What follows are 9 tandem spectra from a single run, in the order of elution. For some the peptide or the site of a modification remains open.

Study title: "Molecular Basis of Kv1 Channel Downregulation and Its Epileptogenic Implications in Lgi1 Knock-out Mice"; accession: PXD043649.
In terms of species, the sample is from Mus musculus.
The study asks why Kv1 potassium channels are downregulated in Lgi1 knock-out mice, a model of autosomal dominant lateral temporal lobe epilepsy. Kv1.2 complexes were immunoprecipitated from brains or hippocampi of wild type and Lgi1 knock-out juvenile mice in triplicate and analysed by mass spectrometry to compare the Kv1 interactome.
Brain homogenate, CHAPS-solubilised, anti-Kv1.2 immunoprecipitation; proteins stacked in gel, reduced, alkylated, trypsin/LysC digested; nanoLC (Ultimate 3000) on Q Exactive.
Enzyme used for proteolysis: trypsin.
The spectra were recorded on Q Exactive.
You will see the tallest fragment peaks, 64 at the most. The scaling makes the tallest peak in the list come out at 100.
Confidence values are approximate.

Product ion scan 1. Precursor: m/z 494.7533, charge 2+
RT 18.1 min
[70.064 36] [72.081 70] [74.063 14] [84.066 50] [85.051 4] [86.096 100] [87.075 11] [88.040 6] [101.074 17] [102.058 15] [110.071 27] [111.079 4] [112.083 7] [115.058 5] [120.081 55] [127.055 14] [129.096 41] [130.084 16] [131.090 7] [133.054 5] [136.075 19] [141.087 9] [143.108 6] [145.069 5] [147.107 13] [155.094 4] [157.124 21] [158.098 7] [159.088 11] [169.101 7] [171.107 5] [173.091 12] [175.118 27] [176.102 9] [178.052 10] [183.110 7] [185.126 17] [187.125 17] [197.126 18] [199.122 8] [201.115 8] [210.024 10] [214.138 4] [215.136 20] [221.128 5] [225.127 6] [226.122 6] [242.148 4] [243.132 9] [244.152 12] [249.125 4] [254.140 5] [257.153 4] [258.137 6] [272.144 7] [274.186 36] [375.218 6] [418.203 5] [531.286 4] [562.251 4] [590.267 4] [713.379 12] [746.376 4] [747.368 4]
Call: unassigned
Precursor neutral mass: 987.492 Da

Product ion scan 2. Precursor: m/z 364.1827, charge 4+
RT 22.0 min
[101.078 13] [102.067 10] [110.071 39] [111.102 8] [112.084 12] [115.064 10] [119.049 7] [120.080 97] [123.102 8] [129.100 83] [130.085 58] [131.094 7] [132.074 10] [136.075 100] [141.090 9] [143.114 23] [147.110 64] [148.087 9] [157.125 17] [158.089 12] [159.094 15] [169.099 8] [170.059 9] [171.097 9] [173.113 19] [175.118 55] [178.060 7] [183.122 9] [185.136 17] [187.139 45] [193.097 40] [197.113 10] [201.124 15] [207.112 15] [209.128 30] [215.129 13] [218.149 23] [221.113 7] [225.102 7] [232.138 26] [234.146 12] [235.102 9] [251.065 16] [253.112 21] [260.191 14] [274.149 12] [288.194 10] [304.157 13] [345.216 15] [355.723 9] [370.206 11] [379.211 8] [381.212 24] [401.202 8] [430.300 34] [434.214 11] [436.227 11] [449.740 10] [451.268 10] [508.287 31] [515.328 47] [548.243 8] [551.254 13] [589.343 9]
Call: unassigned
Precursor neutral mass: 1452.702 Da

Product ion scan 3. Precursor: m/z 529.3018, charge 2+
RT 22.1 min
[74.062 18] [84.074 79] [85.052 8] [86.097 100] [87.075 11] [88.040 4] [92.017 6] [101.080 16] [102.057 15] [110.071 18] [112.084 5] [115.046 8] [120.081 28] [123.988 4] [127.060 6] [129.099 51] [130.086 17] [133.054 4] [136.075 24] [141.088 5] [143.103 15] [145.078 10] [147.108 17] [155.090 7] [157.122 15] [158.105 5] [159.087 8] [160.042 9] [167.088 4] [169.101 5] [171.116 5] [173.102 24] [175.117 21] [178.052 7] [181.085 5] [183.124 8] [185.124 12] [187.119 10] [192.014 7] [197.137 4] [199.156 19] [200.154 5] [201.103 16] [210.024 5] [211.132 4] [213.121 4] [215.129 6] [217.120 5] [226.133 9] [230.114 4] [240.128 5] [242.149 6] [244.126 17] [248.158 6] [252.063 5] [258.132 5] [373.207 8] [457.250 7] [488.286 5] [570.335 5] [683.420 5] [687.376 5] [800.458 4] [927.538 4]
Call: KELQAIAER
Estimated probability: 0.60
Other candidates: another sequence or form, 0.40
Precursor neutral mass: 1056.589 Da
Fragment assignments: immonium L/I (86.097) | y1 (175.117) | y4 (488.286) | b5 (570.335) | b6 (683.420) | y6 (687.376) | y7 (800.458)

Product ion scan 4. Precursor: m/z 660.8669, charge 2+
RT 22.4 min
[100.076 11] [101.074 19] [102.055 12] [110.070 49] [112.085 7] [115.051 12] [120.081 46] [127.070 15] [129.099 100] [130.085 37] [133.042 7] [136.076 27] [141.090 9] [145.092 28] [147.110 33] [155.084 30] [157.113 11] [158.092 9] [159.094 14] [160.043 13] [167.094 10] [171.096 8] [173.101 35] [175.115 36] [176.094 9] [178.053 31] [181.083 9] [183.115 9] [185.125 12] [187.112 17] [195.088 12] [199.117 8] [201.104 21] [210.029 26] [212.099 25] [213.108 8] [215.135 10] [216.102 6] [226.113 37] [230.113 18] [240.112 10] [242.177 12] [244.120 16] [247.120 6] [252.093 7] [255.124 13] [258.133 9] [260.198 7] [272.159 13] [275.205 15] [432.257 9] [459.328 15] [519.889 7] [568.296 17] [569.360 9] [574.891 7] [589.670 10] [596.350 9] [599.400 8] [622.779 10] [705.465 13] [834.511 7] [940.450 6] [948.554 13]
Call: TAAENEFVALKK
Estimated probability: 0.85
Other candidates: another sequence or form, 0.15
Modified residues: none
Calculated mass: 1319.7085 Da
Precursor neutral mass: 1319.719 Da
Fragment assignments: immonium E (102.055) | immonium F (120.081) | y1-NH3 (130.085) | y1 (147.110) | b2-H2O (155.084) | y2 (275.205) | y4 (459.328) | y6 (705.465) | y7 (834.511) | y8 (948.554)

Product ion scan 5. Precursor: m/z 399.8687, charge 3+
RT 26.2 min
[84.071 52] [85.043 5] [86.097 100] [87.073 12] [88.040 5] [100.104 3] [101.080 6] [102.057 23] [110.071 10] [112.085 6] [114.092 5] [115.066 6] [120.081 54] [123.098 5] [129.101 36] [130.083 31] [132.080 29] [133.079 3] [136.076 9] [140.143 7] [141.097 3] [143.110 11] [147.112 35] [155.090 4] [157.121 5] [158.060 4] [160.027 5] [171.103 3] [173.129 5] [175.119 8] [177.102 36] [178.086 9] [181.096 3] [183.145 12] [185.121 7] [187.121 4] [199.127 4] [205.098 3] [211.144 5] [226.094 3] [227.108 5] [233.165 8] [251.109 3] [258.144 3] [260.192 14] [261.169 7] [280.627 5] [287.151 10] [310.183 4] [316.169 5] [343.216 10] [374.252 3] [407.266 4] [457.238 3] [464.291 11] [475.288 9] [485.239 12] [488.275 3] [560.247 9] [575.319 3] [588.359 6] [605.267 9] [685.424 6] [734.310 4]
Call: FRE[Carbamidomethyl]DEGFIK
Estimated probability: 0.35
Other candidates: FRED[Carbamidomethyl]EGFIK, 0.30; [Carbamidomethyl]-FREDEGFIK, 0.10; another sequence or form, 0.25
Localization is not certain.
Precursor neutral mass: 1196.584 Da
Fragment assignments for the leading candidate: immonium L/I (86.097) | immonium D (88.040) | immonium R-NH3 (112.085) | immonium F (120.081) | y1-H2O (129.101) | y1 (147.112) | y2 (260.192) | b2-NH3 (287.151) | y3 (407.266) | y4 (464.291) | y5-H2O (575.319) | b4 (605.267) | b5 (734.310)

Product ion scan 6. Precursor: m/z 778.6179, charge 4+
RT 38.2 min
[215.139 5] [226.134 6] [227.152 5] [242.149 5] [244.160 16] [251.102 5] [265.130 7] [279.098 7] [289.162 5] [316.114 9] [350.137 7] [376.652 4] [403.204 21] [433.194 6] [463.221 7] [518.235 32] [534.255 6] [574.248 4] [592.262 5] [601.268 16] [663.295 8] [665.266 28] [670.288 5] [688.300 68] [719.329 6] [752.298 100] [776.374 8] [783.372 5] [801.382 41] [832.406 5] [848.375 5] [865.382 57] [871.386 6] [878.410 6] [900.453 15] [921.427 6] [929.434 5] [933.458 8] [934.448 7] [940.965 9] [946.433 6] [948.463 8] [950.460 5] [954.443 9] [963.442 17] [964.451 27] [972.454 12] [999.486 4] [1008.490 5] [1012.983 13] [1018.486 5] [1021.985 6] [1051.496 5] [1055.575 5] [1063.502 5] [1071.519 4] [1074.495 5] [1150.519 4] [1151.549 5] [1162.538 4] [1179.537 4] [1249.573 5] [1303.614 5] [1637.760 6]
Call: ALYDAELSQMQTHISD[Carbamidomethyl]TSVVLSM[Oxidation]DNNR
Estimated probability: 0.30
Other candidates: ALYDAELSQM[Carbamidomethyl]QTHISDTSVVLSM[Oxidation]DNNR, 0.20; ALYDAELSQMQTH[Carbamidomethyl]ISDTSVVLSM[Oxidation]DNNR, 0.15; another sequence or form, 0.35
Localization is not certain.
Precursor neutral mass: 3110.442 Da
Fragment assignments for the leading candidate: int. YD-CO (251.102) | int. YD (279.098) | y2 (289.162) | int. DAE (316.114) | y6^2 (376.652) | y3 (403.204) | y7^2 (433.194) | b4 (463.221) | y4 (518.235) | b5 (534.255) | y5-CH4SO (601.268) | b6 (663.295) | y5 (665.266) | y6-CH4SO (688.300) | y6 (752.298) | b7 (776.374) | b14^2 (801.382) | y7 (865.382) | y8-CH4SO (900.453) | y8-H2O (946.433) | y8 (964.451) | b19^2 (1074.495)

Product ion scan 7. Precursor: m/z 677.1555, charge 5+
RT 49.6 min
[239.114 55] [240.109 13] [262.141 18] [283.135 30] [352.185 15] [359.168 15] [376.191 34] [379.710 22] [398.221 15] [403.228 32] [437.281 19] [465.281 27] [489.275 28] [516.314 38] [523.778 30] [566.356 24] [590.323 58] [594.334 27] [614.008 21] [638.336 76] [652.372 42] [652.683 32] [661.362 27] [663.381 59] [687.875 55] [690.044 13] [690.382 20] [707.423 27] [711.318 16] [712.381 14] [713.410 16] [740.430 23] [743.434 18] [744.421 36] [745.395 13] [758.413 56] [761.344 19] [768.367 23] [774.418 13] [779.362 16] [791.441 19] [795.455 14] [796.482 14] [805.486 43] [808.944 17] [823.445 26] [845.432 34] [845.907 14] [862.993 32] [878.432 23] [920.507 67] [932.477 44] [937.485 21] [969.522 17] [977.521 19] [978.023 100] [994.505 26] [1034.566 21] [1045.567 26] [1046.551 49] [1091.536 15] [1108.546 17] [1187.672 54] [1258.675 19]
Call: VVSQYSSLLSPMSVN[Deamidated]AVMKVIDPATATSVDLR at M+2
Estimated probability: 0.25
Other candidates: VVSQYSSLLSPMSVNAVMKVIDPATATSVDLR at M+3, 0.20; another sequence or form, 0.55
Either deamidation, or the instrument picked a heavier isotope.
Precursor neutral mass: 3380.741 Da (M+2 peak)
Fragment assignments for the leading candidate: y3 (403.228) | y6 (690.382) | y14^2 (743.434) | y15^2 (808.944) | y8-NH3 (845.432) | b9 (977.521) | b10-H2O (1046.551) | y12 (1258.675)

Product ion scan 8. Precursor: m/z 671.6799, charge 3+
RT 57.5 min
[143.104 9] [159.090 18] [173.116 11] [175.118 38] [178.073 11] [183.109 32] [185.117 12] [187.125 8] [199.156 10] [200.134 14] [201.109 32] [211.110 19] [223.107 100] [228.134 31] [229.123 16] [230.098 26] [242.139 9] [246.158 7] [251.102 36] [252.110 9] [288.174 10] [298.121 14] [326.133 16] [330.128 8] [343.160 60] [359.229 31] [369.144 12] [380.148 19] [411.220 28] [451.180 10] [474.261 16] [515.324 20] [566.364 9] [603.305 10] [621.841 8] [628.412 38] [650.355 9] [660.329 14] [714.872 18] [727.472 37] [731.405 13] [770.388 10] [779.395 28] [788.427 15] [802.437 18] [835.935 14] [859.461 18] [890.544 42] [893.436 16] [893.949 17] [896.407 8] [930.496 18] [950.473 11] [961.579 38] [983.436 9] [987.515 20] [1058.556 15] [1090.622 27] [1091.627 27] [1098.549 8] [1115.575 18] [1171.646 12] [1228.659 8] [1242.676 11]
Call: LNDLEEALQQAKE[Carbamidomethyl]DLAR
Estimated probability: 0.50
Other candidates: LNDLEE[Carbamidomethyl]ALQQAKEDLAR, 0.10; LNDLEEALQQAK[Carbamidomethyl]EDLAR, 0.10; another sequence or form, 0.30
Localization is not certain.
Precursor neutral mass: 2012.018 Da
Fragment assignments for the leading candidate: y1 (175.118) | b2-NH3 (211.110) | b2 (228.134) | y4-NH3^2 (229.123) | y2 (246.158) | b3-NH3 (326.133) | int. EEA (330.128) | b3 (343.160) | y4 (474.261) | y11^2 (650.355) | y5 (660.329) | y12^2 (714.872) | b13^2 (770.388) | y13^2 (779.395) | y6 (788.427) | y14^2 (835.935) | y7 (859.461) | y16^2 (950.473) | y8 (987.515) | y9-NH3 (1098.549) | y9 (1115.575) | y10 (1228.659)

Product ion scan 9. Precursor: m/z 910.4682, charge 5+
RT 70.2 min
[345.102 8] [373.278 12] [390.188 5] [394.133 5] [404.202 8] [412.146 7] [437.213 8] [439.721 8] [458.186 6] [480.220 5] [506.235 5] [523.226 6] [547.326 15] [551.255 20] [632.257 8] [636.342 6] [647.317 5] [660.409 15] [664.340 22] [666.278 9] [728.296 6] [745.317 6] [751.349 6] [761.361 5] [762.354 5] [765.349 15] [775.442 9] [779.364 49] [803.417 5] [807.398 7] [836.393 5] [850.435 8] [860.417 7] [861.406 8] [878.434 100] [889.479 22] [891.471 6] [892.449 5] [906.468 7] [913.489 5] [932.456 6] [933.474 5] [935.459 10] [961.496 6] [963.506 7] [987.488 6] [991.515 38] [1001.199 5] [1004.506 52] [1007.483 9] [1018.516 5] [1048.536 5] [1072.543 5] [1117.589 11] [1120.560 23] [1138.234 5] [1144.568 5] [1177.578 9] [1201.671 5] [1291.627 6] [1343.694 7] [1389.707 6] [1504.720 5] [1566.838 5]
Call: LGEHNIDVLEGNEQFINAAKIITHPNFNGNTLDND[Carbamidomethyl]IM[Oxidation]LIK
Estimated probability: 0.10
Other candidates: LGEHNIDVLEGNEQFINAAKIITHPNFNGNTLD[Carbamidomethyl]NDIM[Oxidation]LIK, 0.10; LGEHNIDVLEGNE[Carbamidomethyl]QFINAAKIITHPNFNGNTLDNDIM[Oxidation]LIK, 0.05; LGEHNIDVLEGNEQFINAAKIITH[Carbamidomethyl]PNFNGNTLDNDIM[Oxidation]LIK, 0.05; another sequence or form, 0.70
Localization is not certain.
Precursor neutral mass: 4547.305 Da
Fragment assignments for the leading candidate: y3 (373.278) | b7^2 (390.188) | b4 (437.213) | b8^2 (439.721) | int. HNID (480.220) | b5 (551.255) | a6 (636.342) | b6-NH3 (647.317) | b6 (664.340) | b7-H2O (761.361) | b7 (779.364) | a8 (850.435) | b8-H2O (860.417) | b8-NH3 (861.406) | b8 (878.434) | b9 (991.515) | b10 (1120.560) | b11 (1177.578) | b12 (1291.627)